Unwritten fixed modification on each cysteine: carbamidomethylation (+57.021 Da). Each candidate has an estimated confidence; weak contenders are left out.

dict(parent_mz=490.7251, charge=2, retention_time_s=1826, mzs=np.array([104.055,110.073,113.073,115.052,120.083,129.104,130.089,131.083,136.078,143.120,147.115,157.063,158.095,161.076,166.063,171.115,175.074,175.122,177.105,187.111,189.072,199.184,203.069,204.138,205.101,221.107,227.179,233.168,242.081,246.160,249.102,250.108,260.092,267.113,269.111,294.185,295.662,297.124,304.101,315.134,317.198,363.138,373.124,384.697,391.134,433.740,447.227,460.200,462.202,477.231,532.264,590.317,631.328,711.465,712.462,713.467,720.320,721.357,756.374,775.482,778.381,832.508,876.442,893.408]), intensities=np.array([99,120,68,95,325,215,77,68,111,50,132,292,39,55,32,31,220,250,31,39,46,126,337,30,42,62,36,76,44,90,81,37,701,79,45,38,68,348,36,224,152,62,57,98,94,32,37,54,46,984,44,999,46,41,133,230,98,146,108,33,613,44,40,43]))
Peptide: SN[Deamidated]GMICAAR
P(correct): 0.99
PTMs: deamidation on N2; Calculated monoisotopic mass: 979.4215 Da; Precursor neutral mass: 979.436 Da; Residues whose order the peaks leave open: none
Peaks accounted for: imm(M) 104.055; y1-NH3 158.095; internal GM-CO 161.076; a2 175.074; y1 175.122; internal GM 189.072; b2 203.069; b3-H2O 242.081; y2 246.160; b3 260.092; y5^2 295.662; internal N[Deamidated]GM 304.101; y3 317.198; a4 363.138; b4-H2O 373.124; b4 391.134; y4-NH3 460.200; y4 477.231; y5 590.317; y6 721.357; y7 778.381; y8 893.408

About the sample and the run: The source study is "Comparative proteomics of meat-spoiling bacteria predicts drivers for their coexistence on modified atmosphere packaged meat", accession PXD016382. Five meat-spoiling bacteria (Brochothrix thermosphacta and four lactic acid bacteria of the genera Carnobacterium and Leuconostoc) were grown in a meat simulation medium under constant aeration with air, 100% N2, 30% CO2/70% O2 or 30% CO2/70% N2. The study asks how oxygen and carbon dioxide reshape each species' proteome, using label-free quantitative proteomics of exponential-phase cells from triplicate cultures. Experimental condition: material: bacterial cells; medium: meat simulation medium; time: exponential growth phase. The digest was prepared with trypsin. Instrument used: Q Exactive HF-X. Fragmentation used: HCD.